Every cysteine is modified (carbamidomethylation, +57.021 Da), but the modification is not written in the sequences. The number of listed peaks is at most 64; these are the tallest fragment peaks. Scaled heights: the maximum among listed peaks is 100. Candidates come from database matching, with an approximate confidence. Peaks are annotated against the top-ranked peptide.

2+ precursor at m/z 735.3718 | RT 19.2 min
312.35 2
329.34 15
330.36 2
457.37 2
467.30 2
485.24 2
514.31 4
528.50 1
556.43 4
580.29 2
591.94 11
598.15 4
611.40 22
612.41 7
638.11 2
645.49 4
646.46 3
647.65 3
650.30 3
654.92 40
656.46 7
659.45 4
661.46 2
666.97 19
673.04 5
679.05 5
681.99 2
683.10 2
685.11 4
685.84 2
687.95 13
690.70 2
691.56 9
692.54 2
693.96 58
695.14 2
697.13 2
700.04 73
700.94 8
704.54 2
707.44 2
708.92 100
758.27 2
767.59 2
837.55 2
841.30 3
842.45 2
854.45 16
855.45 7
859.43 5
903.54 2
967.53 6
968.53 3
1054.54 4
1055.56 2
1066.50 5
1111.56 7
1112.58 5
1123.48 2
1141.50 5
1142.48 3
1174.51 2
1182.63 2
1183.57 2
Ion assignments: y3 (329.34), y5 (514.31), y6 (611.40), y8 (854.45), y9 (967.53), y10 (1054.54), y11 (1111.56), y11++ (556.43), y12 (1182.63), y12++ (591.94), y13++ (656.46), b9 (859.43), b12 (1141.50), y7-H2O (707.44), b6-H2O (485.24), b9-H2O (841.30), y6 isotope (612.41), y8 isotope (855.45), y9 isotope (968.53), y10 isotope (1055.56), y11 isotope (1112.58), b12 isotope (1142.48), y12 isotope (1183.57)
Peptide matches:
* SAEAGSIENPGKPGR, high, 99%
Chemical formula: C60H100N20O23
Monoisotopic mass: 1468.7270 Da
Matched intensity: 26%
Backbone bonds with an ion: 9 of 14
Protein: Interference hedgehog (ihog, Q9VM64)
Position in protein: 847-861
Species: Drosophila melanogaster
Peptide ends: one end was not made by the enzyme
Order not fixed by the main ion series: S1-A2, E8-N9, G11-K12, P13-R15

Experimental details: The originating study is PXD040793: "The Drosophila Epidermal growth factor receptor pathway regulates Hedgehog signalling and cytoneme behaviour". Sampled organism(s): Drosophila melanogaster. Sample details: material: whole larvae; genotype: act-Gal4, Gal80ts > UAS-Ihog-RFP; treatment: RFP-Trap pull-down of Ihog-RFP; time: 18 h transgene expression; extract: RFP-Trap immunoprecipitate. The protease used was trypsin. Note that the data were acquired on LTQ Orbitrap Velos with CID fragmentation. Fragment masses are of low resolution, good to about 0.5 m/z.